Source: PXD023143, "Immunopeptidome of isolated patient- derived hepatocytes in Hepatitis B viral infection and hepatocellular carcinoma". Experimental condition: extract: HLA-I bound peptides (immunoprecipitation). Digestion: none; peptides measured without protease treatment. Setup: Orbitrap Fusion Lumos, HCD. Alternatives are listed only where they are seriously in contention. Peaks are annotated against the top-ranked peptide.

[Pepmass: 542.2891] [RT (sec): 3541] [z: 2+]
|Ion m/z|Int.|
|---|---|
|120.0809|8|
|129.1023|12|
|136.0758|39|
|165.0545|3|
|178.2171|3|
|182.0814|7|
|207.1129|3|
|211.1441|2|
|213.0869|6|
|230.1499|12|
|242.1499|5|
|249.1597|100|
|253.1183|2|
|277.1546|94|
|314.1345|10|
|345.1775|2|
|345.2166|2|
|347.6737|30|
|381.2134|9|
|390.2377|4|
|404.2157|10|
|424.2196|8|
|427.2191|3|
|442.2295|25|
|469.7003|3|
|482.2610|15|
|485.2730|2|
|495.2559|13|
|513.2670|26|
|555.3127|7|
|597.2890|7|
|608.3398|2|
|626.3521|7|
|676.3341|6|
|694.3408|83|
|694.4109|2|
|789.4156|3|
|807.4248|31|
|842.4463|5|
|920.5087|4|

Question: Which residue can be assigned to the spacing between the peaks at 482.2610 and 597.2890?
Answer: The spacing of 115.0280 matches aspartate (D), whose residue mass is 115.0269.

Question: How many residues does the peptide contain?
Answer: Peptide length = 9 residues.

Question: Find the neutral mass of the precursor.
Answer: A neutral mass of 1082.564 Da follows from (m/z − 1.00728) × 2.

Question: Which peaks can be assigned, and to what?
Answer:
ion	m/z
y1+ +Y	182.0814
y2+ +A	253.1183
y3+ +K	381.2134
y4+ +T	482.2610
y5+ +D	597.2890
y6+ +P	694.3408
y6++	347.6737
y7+ +L	807.4248
y7++	404.2157
y8+ +L	920.5087
b2+ +YL	277.1546
b3+ +L	390.2377
y6-H2O+	676.3341
y7-H2O+	789.4156
a2+	249.1597
int. LP	211.1441
int. PD	213.0869
int. TK	230.1499
int. PDT	314.1345
int. DTK	345.1775
int. LPDT	427.2191
int. PDTK	442.2295
int. PDTKA	513.2670
imm(Y)	136.0758

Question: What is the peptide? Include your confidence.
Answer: YLLPDTKAY (0.99)

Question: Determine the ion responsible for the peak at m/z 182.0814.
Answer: m/z 182.0814 is due to y1+, that is, the last residue (Y), charge 1+.